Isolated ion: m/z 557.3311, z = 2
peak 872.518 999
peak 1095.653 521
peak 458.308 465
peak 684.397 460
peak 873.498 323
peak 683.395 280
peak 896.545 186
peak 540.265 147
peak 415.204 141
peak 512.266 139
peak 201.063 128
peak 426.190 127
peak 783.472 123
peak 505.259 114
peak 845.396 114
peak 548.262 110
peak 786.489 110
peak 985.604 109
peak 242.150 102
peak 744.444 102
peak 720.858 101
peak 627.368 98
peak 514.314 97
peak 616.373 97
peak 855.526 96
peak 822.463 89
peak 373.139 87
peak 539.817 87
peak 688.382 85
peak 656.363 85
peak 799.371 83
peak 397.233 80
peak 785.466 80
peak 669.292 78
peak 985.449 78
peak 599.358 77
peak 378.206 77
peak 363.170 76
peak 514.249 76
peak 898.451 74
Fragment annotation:
458.308: y4
872.518: y8
985.604: y9
242.150: b2
656.363: b6
540.265: b5-NH3
Shortlist:
- QLSDLVALVR - high, 90%
PTMs: none | Molecular formula: C49H88N14O15 | Matched intensity: 29% | Bonds covered: 3 of 9

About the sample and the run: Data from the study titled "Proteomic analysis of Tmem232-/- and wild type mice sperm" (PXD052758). The sample was taken from Mus musculus. Experimental condition: material: sperm from caudal epididymis; time: 8 weeks old; multiplexed genotypes: Tmem232 knockout and wild type. Digestion of the proteins employed trypsin. The instrument in this experiment was timsTOF Pro. Processing: isotope clusters collapsed and converted to charge 1; other peaks left as measured.